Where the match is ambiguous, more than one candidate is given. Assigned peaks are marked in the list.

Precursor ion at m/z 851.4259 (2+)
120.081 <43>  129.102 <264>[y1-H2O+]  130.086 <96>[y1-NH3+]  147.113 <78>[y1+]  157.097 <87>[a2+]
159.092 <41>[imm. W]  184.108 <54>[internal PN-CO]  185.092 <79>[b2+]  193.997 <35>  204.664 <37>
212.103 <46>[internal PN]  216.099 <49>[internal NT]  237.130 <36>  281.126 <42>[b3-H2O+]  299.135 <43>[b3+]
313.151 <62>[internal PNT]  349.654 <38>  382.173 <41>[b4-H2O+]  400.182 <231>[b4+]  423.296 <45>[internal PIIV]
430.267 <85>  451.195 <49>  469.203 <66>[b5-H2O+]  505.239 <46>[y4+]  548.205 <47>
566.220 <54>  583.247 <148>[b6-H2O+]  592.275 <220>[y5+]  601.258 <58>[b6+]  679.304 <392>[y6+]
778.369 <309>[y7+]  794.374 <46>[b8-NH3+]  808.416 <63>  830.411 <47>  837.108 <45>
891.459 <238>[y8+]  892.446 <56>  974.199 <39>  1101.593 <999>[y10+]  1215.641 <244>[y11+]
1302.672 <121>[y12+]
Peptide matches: {"SPNTSNPIIVSSGWDK": "99%"}
Elemental formula: C74H116N20O26 | Theoretical neutral mass: 1700.8370 Da | Error: +0.2 ppm | Bonds covered: 11 of 15 | Observed mass: 1700.837 Da | Cleavage: one end was not made by the enzyme

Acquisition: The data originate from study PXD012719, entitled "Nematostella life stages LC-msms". The sample was obtained from Nematostella vectensis. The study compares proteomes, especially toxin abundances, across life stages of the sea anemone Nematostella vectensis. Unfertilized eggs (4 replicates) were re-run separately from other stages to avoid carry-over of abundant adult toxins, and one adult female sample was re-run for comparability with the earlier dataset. The proteins underwent trypsin digestion. Instrument = Q Exactive. Multiply charged fragments may be listed at their singly charged m/z, since the data were charge-deconvoluted.